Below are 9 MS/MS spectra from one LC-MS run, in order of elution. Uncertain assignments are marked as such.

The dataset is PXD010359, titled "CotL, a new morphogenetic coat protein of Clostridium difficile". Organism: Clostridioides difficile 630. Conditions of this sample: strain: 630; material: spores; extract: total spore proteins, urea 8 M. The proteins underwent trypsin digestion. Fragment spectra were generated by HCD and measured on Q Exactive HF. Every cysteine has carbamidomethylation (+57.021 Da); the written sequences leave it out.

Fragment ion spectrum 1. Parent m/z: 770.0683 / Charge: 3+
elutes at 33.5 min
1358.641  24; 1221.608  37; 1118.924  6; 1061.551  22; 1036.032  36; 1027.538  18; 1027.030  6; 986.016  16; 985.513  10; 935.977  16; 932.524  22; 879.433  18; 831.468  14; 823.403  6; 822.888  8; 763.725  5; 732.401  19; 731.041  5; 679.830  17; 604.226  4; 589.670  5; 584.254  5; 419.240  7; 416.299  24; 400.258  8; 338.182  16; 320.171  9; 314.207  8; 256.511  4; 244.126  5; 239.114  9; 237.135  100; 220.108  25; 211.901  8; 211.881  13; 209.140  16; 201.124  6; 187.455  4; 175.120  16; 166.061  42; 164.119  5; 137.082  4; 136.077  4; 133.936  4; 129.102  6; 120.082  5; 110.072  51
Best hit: VHTVLISAQHCETVSNDKIR isolated at M+1 (confidence 99%)
Formula: C97H163N31O32S
Matched intensity: 78%
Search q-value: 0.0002
Identified fragments:
175.120 → y1
416.299 → y3
732.401 → y6
831.468 → y7
932.524 → y8
1061.551 → y9
1221.608 → y10
1358.641 → y11
679.830 → y11++
822.888 → y14++
879.433 → y15++
935.977 → y16++
985.513 → y17++
1036.032 → y18++
237.135 → b2
338.182 → b3
1027.030 → y18-H2O++
320.171 → b3-H2O
419.240 → b4-H2O
823.403 → b15-NH3++
209.140 → a2
763.725 → parent-H2O+++
201.124 → int. TV
239.114 → int. HT
314.207 → int. TVL
110.072 → imm. H
986.016 → y17++ isotope
1027.538 → y18-H2O++ isotope

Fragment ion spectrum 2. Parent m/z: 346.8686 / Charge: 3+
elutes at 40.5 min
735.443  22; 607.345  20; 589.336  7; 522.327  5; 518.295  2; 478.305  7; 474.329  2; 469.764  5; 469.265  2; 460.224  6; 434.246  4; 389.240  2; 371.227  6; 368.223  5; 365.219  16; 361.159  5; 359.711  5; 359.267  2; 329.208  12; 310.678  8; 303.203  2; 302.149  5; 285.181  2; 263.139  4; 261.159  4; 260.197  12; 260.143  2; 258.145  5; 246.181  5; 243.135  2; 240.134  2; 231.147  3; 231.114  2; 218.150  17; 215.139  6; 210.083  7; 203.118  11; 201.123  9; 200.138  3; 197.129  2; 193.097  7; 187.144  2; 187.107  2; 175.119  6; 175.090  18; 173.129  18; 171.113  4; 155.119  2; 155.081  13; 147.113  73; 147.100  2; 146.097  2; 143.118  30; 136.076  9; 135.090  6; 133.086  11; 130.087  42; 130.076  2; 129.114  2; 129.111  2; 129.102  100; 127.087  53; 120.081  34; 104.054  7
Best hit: VAMKEIFAK isolated at M+2 (confidence 99%)
Formula: C48H81N11O12S
Matched intensity: 65%
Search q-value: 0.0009
Identified fragments:
147.113 → y1
218.150 → y2
365.219 → y3
478.305 → y4
607.345 → y5
735.443 → y6
368.223 → y6++
469.265 → y8++
171.113 → b2
302.149 → b3
129.102 → y1-H2O
130.087 → y1-NH3
200.138 → y2-H2O
201.123 → y2-NH3
589.336 → y5-H2O
359.711 → y6-NH3++
143.118 → a2
215.139 → int. EI-CO
240.134 → int. KE-H2O
243.135 → int. EI
258.145 → int. KE
260.143 → int. MK
261.159 → int. IF
371.227 → int. KEI
460.224 → int. AMKE
518.295 → int. KEIF
104.054 → imm. M
120.081 → imm. F
469.764 → y8++ isotope

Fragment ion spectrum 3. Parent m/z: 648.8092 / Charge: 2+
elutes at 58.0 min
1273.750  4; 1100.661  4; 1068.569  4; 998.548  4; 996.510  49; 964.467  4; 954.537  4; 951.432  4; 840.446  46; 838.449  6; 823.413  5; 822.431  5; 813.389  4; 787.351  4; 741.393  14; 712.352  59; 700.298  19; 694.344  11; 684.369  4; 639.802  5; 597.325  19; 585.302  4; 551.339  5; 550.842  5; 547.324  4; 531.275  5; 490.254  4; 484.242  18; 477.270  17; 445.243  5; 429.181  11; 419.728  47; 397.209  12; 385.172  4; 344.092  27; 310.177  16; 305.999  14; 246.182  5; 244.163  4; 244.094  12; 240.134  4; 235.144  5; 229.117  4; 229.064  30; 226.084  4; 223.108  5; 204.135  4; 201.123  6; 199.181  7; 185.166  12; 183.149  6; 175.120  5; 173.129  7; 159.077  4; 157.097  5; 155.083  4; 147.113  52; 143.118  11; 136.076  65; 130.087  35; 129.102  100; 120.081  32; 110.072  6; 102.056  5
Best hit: MN(-nh3)DIKDLSSYK (confidence 75%) / another sequence or form (confidence 25%)
Identified fragments:
147.113 → y1
310.177 → y2
397.209 → y3
484.242 → y4
597.325 → y5
712.352 → y6
840.446 → y7
477.270 → y8++
1068.569 → y9
229.064 → b2
344.092 → b3
700.298 → b6
813.389 → b7
129.102 → y1-H2O
130.087 → y1-NH3
694.344 → y6-H2O
822.431 → y7-H2O
639.802 → parent-H2O++
173.129 → int. LS-CO
201.123 → int. LS
229.117 → int. DI
136.076 → imm. Y

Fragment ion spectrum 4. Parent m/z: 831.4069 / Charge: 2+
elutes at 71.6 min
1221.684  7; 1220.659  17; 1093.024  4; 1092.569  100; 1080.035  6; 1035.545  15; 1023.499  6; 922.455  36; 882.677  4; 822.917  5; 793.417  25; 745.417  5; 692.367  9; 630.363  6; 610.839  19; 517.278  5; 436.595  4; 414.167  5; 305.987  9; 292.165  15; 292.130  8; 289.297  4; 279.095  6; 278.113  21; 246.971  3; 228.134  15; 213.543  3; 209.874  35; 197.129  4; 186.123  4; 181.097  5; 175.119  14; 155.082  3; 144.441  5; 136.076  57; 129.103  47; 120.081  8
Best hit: YNYQGIEYLAEAAR isolated at M+1 (confidence 99%)
Formula: C75H109N19O24
Matched intensity: 53%
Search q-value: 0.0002
Identified fragments:
175.119 → y1
517.278 → y5
630.363 → y6
793.417 → y7
922.455 → y8
1035.545 → y9
1092.569 → y10
278.113 → b2
292.130 → int. YQ
136.076 → imm. Y

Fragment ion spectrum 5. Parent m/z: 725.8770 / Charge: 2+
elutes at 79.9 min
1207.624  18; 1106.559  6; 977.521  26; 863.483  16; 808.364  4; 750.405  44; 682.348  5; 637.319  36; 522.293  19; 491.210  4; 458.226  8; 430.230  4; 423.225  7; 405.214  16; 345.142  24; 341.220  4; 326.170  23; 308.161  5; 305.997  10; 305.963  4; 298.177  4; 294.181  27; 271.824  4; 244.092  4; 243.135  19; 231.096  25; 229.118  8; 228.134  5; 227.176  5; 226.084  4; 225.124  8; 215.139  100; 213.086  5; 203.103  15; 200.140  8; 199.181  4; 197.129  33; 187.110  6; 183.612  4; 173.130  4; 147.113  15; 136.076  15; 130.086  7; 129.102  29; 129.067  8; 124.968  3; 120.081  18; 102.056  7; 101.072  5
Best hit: EITENIIDVEFK isolated at M+1 (confidence 99%)
Formula: C65H104N14O23
Matched intensity: 82%
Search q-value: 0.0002
Identified fragments:
147.113 → y1
294.181 → y2
423.225 → y3
522.293 → y4
637.319 → y5
750.405 → y6
863.483 → y7
977.521 → y8
1207.624 → y10
243.135 → b2
129.102 → y1-H2O
130.086 → y1-NH3
405.214 → y3-H2O
225.124 → b2-H2O
326.170 → b3-H2O
682.348 → b6-H2O
102.056 → a1
215.139 → a2
199.181 → int. II-CO
200.140 → int. NI-CO
203.103 → int. TE-CO
213.086 → int. TE-H2O
226.084 → int. EN-H2O
227.176 → int. II
228.134 → int. NI
229.118 → int. ID
231.096 → int. TE
244.092 → int. EN
341.220 → int. NII
345.142 → int. TEN
458.226 → int. ITEN
120.081 → imm. F

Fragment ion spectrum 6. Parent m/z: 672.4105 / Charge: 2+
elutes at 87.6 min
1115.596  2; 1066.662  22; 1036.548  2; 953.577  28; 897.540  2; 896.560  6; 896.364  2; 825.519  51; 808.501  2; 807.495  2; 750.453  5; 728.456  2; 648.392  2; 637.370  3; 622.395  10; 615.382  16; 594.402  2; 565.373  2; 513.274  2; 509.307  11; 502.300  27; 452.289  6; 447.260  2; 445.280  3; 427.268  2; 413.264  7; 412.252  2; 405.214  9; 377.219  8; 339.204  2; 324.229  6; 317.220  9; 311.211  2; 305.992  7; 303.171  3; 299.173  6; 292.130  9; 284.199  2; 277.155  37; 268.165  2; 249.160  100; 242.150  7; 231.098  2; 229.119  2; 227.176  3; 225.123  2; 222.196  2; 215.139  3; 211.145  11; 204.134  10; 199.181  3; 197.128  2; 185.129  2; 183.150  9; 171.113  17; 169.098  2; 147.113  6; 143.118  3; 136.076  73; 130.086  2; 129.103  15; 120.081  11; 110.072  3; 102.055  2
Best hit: YIIGAPLIGQIGK isolated at M+1 (confidence 99%)
Formula: C64H107N15O16
Matched intensity: 83%
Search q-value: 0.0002
Identified fragments:
147.113 → y1
204.134 → y2
317.220 → y3
445.280 → y4
502.300 → y5
615.382 → y6
825.519 → y8
413.264 → y8++
896.560 → y9
953.577 → y10
1066.662 → y11
277.155 → b2
447.260 → b4
129.103 → y1-H2O
130.086 → y1-NH3
427.268 → y4-H2O
249.160 → a2
143.118 → int. IG-CO
169.098 → int. AP
171.113 → int. IG
183.150 → int. PL-CO
199.181 → int. II-CO
211.145 → int. PL
227.176 → int. II
242.150 → int. QI
284.199 → int. IIG
299.173 → int. IGQ
324.229 → int. PLI
339.204 → int. IGAP
412.252 → int. LIGQ
509.307 → int. PLIGQ
622.395 → int. PLIGQI
136.076 → imm. Y

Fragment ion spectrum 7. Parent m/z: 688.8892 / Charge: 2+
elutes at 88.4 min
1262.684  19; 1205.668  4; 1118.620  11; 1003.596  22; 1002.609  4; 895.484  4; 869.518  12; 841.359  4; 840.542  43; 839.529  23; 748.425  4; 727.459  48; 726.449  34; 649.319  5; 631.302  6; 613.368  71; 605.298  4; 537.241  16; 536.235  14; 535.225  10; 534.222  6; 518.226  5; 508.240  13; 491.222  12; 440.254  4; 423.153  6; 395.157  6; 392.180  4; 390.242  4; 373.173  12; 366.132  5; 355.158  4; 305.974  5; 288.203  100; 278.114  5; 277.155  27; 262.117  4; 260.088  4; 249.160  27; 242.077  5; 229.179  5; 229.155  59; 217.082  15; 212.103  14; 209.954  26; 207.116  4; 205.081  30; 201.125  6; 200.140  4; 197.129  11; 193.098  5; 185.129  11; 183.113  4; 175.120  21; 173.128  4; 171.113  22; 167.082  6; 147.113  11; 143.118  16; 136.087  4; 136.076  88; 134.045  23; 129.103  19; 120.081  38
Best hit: IGSDYIIPLDIR isolated at M+2 (confidence 99%)
Formula: C63H103N15O19
Matched intensity: 55%
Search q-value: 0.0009
Identified fragments:
175.120 → y1
288.203 → y2
613.368 → y5
726.449 → y6
839.529 → y7
1002.609 → y8
171.113 → b2
373.173 → b4
536.235 → b5
649.319 → b6
355.158 → b4-H2O
518.226 → b5-H2O
631.302 → b6-H2O
143.118 → a2
508.240 → a5
242.077 → int. GSD-H2O
249.160 → int. YI-CO
260.088 → int. GSD
277.155 → int. YI
366.132 → int. SDY
390.242 → int. YII
392.180 → int. DYI
423.153 → int. GSDY
136.076 → imm. Y
537.241 → b5 isotope
727.459 → y6 isotope

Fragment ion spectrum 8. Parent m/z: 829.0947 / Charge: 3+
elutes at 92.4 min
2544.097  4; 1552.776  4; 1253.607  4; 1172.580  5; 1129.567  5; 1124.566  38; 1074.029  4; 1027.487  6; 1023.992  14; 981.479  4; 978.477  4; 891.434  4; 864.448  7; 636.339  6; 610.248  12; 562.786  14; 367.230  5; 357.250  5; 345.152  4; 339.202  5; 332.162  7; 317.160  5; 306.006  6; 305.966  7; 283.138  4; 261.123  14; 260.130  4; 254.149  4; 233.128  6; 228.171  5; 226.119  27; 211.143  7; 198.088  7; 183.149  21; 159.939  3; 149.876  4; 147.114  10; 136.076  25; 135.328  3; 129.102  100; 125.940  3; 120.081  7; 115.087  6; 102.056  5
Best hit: VKPLPYAYDALEPYIDKETMK isolated at M+1 (confidence 90%)
Formula: C116H178N24O34S
Matched intensity: 61%
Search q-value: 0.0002
Identified fragments:
147.114 → y1
636.339 → y5
864.448 → y7
1124.566 → y9
562.786 → y9++
1253.607 → y10
1552.776 → y13
1023.992 → y17++
228.171 → b2
129.102 → y1-H2O
261.123 → y2-NH3
211.143 → b2-NH3
332.162 → int. PYA
610.248 → int. PYAYD
102.056 → imm. E
136.076 → imm. Y

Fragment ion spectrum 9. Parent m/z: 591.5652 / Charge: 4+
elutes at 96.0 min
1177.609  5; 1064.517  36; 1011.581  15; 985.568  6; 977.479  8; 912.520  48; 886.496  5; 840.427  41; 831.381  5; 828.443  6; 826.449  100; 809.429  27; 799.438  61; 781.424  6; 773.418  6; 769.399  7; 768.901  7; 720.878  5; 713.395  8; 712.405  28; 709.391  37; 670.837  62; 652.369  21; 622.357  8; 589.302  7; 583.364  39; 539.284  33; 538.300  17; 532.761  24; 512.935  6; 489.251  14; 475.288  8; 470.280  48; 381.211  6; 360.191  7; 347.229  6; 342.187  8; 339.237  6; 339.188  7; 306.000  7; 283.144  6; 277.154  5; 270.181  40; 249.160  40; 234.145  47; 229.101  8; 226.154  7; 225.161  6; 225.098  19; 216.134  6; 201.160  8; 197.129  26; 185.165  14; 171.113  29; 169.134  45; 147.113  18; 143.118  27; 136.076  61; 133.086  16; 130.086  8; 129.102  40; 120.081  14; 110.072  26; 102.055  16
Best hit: KPMIIENPVYISHMSFGALSK isolated at M+1 (confidence 99%)
Formula: C108H172N26O29S2
Matched intensity: 69%
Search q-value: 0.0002
Identified fragments:
147.113 → y1
234.145 → y2
347.229 → y3
475.288 → y5
622.357 → y6
709.391 → y7
840.427 → y8
977.479 → y9
489.251 → y9++
1064.517 → y10
532.761 → y10++
1177.609 → y11
589.302 → y11++
670.837 → y12++
768.901 → y14++
512.935 → y14+++
226.154 → b2
470.280 → b4
583.364 → b5
712.405 → b6
826.449 → b7
129.102 → y1-H2O
130.086 → y1-NH3
216.134 → y2-H2O
339.188 → b3-H2O
809.429 → b7-NH3
169.134 → int. PV-CO
197.129 → int. PV
225.098 → int. SH
229.101 → int. PM
249.160 → int. YI-CO
277.154 → int. YI
342.187 → int. PMI
360.191 → int. PVY
102.055 → imm. E
110.072 → imm. H
120.081 → imm. F
136.076 → imm. Y
769.399 → y14++ isotope